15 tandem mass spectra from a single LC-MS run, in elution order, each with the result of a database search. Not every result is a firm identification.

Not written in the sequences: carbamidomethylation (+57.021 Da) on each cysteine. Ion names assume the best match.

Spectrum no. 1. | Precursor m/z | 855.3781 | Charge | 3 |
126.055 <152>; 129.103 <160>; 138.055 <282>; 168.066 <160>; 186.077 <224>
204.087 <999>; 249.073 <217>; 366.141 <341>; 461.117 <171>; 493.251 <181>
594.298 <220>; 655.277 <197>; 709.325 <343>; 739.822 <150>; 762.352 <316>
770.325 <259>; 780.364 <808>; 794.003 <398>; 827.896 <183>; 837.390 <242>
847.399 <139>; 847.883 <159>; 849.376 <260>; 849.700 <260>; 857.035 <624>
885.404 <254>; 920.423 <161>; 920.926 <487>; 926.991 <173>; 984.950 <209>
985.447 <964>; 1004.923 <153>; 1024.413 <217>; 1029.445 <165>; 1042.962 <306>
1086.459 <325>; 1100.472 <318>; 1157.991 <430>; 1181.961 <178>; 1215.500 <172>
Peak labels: 129.103 y1-H2O, 739.822 y13++, 762.352 b13-NH3++, 770.325 y20+++, 794.003 y21+++, 849.376 parent-H2O+++, 849.700 parent-NH3+++, 1004.923 y18++, 1024.413 y10, 1029.445 b18++, 1086.459 y19++
Peptide matches:
* AIAHYEQSADYYKGEESN(+0.98)SSAN(+0.98)K (prob. 0.35)
Neutral mass: 2563.112 Da

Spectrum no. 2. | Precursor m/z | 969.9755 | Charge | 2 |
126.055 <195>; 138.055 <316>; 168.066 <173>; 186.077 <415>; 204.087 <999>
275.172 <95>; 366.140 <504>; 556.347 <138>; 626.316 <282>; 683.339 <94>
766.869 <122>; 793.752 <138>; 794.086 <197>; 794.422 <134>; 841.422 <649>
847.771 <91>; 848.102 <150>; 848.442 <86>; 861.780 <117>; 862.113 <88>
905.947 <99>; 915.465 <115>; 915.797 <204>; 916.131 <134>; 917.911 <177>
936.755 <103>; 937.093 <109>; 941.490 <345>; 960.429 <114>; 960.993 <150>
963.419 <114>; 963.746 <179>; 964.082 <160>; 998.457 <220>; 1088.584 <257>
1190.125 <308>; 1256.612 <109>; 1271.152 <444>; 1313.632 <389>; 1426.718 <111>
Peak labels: 275.172 y3, 556.347 y6, 626.316 b7, 683.339 b8, 841.422 y20++, 905.947 y21++, 941.490 y10, 998.457 b13, 1256.612 y15, 1313.632 y16, 1426.718 y17
Peptide matches:
* GAEPSALGGGGGSPGACPALGAK (prob. 0.90)
Monoisotopic mass: 1937.9265 Da | Matched intensity: 29% | Cleavages seen: 8 of 22 | Protein: Reticulon-3 (Rtn3, Q9ES97) | Neutral mass: 1937.936 Da | Specificity: one end was not made by the enzyme

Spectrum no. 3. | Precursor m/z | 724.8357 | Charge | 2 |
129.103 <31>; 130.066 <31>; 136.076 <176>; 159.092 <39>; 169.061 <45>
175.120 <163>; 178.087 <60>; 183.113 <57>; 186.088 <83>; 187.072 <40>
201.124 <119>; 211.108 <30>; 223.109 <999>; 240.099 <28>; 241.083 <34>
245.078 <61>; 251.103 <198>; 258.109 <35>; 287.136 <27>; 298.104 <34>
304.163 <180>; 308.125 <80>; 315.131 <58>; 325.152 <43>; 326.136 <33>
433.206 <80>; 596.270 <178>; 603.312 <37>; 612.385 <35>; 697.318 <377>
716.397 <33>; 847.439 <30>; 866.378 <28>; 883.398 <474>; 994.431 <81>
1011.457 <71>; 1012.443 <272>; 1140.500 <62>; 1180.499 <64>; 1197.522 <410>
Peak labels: 129.103 y1-H2O, 201.124 a2, 211.108 b2-H2O, 326.136 b3-H2O, 603.312 y5, 716.397 y6, 847.439 y7
Peptide matches:
* EVDEQ(+0.98)MLNVQ(+0.98)NK (prob. 0.25)
* EVDEQ(+0.98)MLN(+0.98)VQNK (prob. 0.20)
* EVDEQ(+0.98)MLNVQN(+0.98)K (prob. 0.15)
The peaks do not settle the modification site.
Neutral mass: 1447.657 Da

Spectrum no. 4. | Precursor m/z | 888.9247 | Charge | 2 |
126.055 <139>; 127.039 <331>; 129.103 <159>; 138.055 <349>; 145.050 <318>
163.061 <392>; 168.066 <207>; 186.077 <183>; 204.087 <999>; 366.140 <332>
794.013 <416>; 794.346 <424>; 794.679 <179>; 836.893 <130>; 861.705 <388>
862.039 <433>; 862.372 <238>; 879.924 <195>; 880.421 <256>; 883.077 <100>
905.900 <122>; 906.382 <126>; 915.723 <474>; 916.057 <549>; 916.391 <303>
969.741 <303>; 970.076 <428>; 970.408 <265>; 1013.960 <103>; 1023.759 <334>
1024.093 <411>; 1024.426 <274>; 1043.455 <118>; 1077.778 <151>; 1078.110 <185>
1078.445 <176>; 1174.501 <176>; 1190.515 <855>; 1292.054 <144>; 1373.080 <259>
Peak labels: none made
Peptide matches: none found
Neutral mass: 1775.835 Da

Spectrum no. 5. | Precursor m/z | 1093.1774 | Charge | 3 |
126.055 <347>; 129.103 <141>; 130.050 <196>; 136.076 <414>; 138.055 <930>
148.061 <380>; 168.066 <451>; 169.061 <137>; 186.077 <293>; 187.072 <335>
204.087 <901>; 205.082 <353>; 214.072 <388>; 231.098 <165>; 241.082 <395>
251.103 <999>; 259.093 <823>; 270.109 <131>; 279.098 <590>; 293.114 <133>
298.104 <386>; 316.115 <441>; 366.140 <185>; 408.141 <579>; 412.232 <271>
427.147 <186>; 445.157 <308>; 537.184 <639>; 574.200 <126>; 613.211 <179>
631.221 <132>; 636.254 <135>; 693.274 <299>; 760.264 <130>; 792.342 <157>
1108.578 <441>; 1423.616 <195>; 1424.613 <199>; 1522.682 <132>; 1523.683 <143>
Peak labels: 129.103 y1-H2O, 136.076 imm. Y, 412.232 y3, 1108.578 y10, 1423.616 b13, 1424.613 b27-H2O++, 1522.682 b14, 1523.683 b14 isotope
Peptide matches:
* AYQETSGHLESGYVISGTCQ(+0.98)PSEGNLVHQK (prob. 0.35)
* AYQETSGHLESGYVISGTCQPSEGNLVHQK via the M+1 peak (prob. 0.15)
Deamidation and a 13C precursor both add about 1 Da.
Neutral mass: 3276.510 Da

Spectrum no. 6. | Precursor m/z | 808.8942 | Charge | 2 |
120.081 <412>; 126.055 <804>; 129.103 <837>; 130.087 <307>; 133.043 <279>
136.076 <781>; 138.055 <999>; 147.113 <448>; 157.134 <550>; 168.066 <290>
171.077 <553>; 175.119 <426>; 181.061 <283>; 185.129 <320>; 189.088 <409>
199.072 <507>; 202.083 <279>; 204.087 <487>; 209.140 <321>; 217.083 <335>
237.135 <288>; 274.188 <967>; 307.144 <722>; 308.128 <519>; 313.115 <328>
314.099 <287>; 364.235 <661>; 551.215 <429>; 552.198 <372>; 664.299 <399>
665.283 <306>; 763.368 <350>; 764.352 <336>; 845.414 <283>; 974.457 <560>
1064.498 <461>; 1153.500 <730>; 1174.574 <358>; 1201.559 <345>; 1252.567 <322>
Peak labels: 157.134 a2, 175.119 y1, 185.129 b2, 845.414 y7, 974.457 y8, 1174.574 y10
Peptide matches:
* AIEQ(+0.98)SIEQEEGLNR (prob. 0.80)
Neutral mass: 1615.774 Da

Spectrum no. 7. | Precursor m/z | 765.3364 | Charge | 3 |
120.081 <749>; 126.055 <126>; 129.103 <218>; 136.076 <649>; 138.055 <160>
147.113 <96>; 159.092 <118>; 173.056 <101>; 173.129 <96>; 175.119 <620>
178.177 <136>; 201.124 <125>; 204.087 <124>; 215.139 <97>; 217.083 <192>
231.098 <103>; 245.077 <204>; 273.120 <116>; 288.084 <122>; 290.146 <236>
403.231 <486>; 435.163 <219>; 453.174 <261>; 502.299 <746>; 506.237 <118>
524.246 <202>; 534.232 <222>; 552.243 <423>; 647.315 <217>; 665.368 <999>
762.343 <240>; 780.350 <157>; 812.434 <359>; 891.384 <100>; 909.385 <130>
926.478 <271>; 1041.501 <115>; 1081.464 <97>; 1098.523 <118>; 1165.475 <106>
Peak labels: 120.081 imm. F, 136.076 imm. Y, 173.056 int GD, 175.119 y1, 217.083 int DQ(+0.98)-CO, 245.077 int DQ(+0.98), 273.120 y2-NH3, 288.084 int GDD, 290.146 y2, 403.231 y3, 435.163 b4-H2O, 453.174 b4, 502.299 y4, 524.246 a5, 534.232 b5-H2O, 552.243 b5, 647.315 b6-H2O, 665.368 y5, 762.343 b7-H2O, 780.350 b7, 812.434 y6, 891.384 b8-H2O, 926.478 y7, 1041.501 y8, 1098.523 y9
Peptide matches:
* EGEHVIDQ(+0.98)GDDGDNFYVIDR (prob. 0.98)
Monoisotopic mass: 2292.9771 Da | Matched intensity: 81% | Cleavages seen: 12 of 19 | Neutral mass: 2292.987 Da

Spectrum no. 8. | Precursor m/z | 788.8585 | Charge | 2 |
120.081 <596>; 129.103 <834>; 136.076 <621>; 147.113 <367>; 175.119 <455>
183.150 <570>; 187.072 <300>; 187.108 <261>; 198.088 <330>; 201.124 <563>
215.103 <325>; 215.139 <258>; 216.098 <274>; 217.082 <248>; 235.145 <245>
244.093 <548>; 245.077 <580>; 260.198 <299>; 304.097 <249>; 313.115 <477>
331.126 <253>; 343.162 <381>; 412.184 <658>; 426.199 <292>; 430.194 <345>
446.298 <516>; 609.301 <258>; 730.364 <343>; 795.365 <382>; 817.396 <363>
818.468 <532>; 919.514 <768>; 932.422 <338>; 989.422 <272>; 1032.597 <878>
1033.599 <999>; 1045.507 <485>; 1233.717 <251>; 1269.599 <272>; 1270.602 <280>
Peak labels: 129.103 y1-H2O, 147.113 y1, 304.097 b3, 730.364 y6, 817.396 y7, 932.422 y8, 1045.507 y9
Peptide matches:
* GMDEVLDSPEDLEK (prob. 0.90)
Monoisotopic mass: 1575.6974 Da | Matched intensity: 17% | Cleavages seen: 6 of 13 | Neutral mass: 1575.702 Da | Specificity: one end was not made by the enzyme

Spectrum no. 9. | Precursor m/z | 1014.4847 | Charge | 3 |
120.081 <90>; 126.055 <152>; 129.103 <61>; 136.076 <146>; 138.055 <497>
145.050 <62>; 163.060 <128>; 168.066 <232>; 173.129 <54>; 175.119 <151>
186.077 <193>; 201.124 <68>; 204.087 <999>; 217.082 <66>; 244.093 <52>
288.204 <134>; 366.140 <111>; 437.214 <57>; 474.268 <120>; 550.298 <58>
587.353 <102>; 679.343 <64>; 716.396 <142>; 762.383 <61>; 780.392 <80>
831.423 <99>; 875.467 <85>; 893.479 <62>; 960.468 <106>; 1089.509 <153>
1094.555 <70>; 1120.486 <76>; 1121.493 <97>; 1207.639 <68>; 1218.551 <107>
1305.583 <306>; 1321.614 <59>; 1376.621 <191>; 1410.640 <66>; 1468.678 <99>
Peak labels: 173.129 int IS-CO, 175.119 y1, 201.124 int IS, 217.082 int SE, 244.093 int EN, 288.204 y2, 437.214 b4, 474.268 y4, 550.298 b5, 587.353 y5, 679.343 b6, 716.396 y6, 762.383 b7-H2O, 780.392 b7, 831.423 y7, 875.467 b8-H2O, 893.479 b8, 960.468 y8, 1089.509 y9, 1094.555 b10, 1207.639 b11, 1218.551 y10, 1305.583 y11, 1376.621 y12
Peptide matches:
* AVQ(+0.98)HLQ(+0.98)TISNLSENQASEEEDELGELR (prob. 0.95)
Monoisotopic mass: 3040.4109 Da | Matched intensity: 44% | Cleavages seen: 18 of 26 | Protein: Protein phosphatase 1 regulatory subunit 1B (Ppp1r1b, Q60829) | Neutral mass: 3040.432 Da

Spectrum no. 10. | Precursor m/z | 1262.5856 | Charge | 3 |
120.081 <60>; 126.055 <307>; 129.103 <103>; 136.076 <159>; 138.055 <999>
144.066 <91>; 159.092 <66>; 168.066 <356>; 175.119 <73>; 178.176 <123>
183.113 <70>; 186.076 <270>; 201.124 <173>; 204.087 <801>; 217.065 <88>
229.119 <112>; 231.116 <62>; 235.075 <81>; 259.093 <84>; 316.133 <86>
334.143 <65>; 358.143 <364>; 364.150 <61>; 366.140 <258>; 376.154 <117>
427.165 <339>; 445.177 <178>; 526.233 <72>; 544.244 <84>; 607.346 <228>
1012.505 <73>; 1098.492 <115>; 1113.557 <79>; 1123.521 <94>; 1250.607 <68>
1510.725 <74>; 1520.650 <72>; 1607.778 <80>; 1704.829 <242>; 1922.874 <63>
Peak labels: 120.081 imm. F, 129.103 y1-H2O, 136.076 imm. Y, 159.092 imm. W, 201.124 a2, 229.119 b2, 316.133 int VM(+15.99)S-H2O, 334.143 int VM(+15.99)S, 358.143 b3-H2O, 376.154 b3, 445.177 b4-H2O, 544.244 b5-H2O, 607.346 y5, 1012.505 y8, 1113.557 y9, 1250.607 y10, 1510.725 y12, 1607.778 y13, 1704.829 y14
Peptide matches:
* EVM(+15.99)SVSYASTNLEWLHGCPPPYHTFEEPTYVK via the M+1 peak (prob. 0.60)
* EVM(+15.99)SVSYASTN(+0.98)LEWLHGCPPPYHTFEEPTYVK (prob. 0.20)
Deamidation and a 13C precursor both add about 1 Da.
Neutral mass: 3784.735 Da (M+1 peak)

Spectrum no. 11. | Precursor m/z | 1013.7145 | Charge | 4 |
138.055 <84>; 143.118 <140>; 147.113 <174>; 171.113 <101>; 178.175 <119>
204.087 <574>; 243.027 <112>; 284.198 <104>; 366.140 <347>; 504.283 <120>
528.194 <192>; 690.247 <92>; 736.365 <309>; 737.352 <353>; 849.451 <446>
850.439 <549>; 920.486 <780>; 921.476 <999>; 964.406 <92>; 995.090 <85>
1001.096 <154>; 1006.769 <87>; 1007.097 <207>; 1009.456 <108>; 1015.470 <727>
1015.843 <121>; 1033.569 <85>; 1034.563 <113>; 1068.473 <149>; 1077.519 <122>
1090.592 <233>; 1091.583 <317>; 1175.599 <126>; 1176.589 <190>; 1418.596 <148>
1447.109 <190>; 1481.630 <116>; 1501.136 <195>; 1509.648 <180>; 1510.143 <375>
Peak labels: 143.118 a2, 147.113 y1, 171.113 b2, 284.198 b3, 504.283 b5, 737.352 y6, 850.439 y7, 921.476 y8, 1009.456 parent-NH3++++, 1034.563 y9, 1077.519 b10, 1091.583 y10, 1176.589 b11, 1501.136 b29-NH3++, 1509.648 b29++, 1510.143 b29++ isotope
Peptide matches:
* GILGYTEDQ(+0.98)VVSCDFNSNSHSSTFDAGAGIALNDN(+0.98)FVK (prob. 0.35)
* GILGYTEDQ(+0.98)VVSCDFNSNSHSSTFDAGAGIALN(+0.98)DNFVK (prob. 0.35)
The peaks do not settle the modification site.
Neutral mass: 4050.829 Da

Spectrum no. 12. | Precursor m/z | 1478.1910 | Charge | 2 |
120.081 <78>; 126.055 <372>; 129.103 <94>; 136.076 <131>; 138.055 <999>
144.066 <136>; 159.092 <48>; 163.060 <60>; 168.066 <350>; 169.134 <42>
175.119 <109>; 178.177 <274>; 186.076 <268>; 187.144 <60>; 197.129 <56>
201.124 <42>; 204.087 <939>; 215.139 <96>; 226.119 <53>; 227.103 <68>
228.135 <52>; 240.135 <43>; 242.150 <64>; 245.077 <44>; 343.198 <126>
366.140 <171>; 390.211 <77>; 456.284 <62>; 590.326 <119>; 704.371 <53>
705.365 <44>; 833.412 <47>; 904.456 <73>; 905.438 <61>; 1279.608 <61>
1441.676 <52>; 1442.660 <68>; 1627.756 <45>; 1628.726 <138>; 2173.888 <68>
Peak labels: none made
Peptide matches: no reliable match
Neutral mass: 2954.367 Da

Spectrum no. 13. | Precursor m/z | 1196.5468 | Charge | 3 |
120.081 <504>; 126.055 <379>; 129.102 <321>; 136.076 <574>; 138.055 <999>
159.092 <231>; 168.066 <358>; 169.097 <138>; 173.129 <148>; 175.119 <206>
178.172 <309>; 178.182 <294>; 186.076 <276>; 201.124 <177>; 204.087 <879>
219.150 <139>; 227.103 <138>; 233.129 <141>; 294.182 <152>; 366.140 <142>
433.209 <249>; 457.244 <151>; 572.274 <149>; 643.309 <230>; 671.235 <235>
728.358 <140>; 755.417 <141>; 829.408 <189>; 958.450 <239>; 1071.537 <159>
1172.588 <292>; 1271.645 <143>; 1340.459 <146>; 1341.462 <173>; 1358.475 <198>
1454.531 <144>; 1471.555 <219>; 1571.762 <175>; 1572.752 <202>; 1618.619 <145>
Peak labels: 120.081 imm. F, 129.102 y1-H2O, 136.076 imm. Y, 173.129 int VT-CO, 201.124 int VT, 294.182 y2, 457.244 y3, 572.274 y4, 643.309 y5, 671.235 b12-NH3++, 829.408 y7, 958.450 y8, 1071.537 y9, 1172.588 y10, 1271.645 y11, 1340.459 b12-H2O, 1341.462 b12-NH3, 1358.475 b12, 1454.531 b13-NH3, 1471.555 b13, 1571.762 y14, 1618.619 b14
Peptide matches:
* HDSEQDNSDN(+0.98)NTIFVQGLGENVTIESVADYFK via the M+1 peak (prob. 0.45)
* HDSEQ(+0.98)DNSDNNTIFVQ(+0.98)GLGENVTIESVADYFK (prob. 0.10)
* HDSEQDNSDN(+0.98)NTIFVQ(+0.98)GLGENVTIESVADYFK (prob. 0.05)
* HDSEQDN(+0.98)SDNNTIFVQ(+0.98)GLGENVTIESVADYFK (prob. 0.05)
Neutral mass: 3586.619 Da (M+1 peak)

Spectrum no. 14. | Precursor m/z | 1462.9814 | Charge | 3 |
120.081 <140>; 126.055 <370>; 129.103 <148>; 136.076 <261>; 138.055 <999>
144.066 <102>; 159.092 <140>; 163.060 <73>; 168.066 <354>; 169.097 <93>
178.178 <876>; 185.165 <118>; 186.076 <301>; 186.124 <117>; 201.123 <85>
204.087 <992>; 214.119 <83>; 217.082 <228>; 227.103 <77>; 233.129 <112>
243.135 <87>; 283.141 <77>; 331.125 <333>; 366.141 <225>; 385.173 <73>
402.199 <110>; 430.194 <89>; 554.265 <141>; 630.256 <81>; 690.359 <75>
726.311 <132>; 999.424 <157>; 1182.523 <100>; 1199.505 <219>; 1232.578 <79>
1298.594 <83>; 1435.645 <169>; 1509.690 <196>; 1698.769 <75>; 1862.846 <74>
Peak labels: 120.081 imm. F, 129.103 y1-H2O, 136.076 imm. Y, 217.082 b2, 331.125 b3, 402.199 a4, 430.194 b4, 554.265 y4, 630.256 b6-H2O, 690.359 int PENIVH, 726.311 y6, 999.424 y8, 1182.523 y21++, 1199.505 y10, 1298.594 y11, 1435.645 y12
Peptide matches:
* SQ(+0.98)NVSMESEVYDTPENIVHGSGSQLFDHVAECLGDFMEK (prob. 0.85)
Monoisotopic mass: 4385.9039 Da | Matched intensity: 30% | Cleavages seen: 10 of 38 | Protein: Hexokinase-1 (Hk1, P17710) | Neutral mass: 4385.922 Da

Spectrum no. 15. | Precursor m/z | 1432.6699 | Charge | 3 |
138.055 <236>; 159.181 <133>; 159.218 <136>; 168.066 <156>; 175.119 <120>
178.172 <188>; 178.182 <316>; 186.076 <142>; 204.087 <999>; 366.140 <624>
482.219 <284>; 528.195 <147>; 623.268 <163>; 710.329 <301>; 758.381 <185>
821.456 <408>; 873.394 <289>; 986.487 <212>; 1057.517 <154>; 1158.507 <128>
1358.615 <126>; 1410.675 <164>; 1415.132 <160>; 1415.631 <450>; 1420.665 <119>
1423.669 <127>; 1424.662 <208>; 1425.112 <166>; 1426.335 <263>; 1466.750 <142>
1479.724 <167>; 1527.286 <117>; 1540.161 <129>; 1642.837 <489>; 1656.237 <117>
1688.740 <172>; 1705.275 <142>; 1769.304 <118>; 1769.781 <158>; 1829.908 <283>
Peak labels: 175.119 y1, 758.381 y7, 986.487 y9, 1057.517 y10, 1415.132 b25++, 1415.631 b25++ isotope, 1426.335 parent-H2O+++, 1466.750 y14, 1769.304 b32++
Peptide matches:
* EMQENDASMQNVVFDYLHATAFQ(+0.98)GTPLAQAVEGPSENVR via the M+1 peak (prob. 0.30)
* EMQENDASMQ(+0.98)NVVFDYLHATAFQGTPLAQAVEGPSENVR via the M+1 peak (prob. 0.25)
Neutral mass: 4294.988 Da (M+1 peak)

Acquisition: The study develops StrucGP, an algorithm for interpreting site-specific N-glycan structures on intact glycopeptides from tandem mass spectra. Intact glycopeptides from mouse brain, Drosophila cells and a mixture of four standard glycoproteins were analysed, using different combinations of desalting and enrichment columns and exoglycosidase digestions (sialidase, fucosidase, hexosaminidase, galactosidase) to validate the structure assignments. Proteins reduced (DTT), alkylated (iodoacetamide), trypsin digested twice, desalted on C18/HLB; intact glycopeptides enriched by Oasis MAX and/or ZIC-HILIC in different orders; some treated with exoglycosidases; LC-MS/MS on Orbitrap Fusion Lumos with stepped collision energy. Recorded for this sample: organism: Mus musculus; material: brain; treatment: sialidase. The digestion used trypsin. Mass spectrometer Orbitrap Fusion Lumos, fragmentation HCD.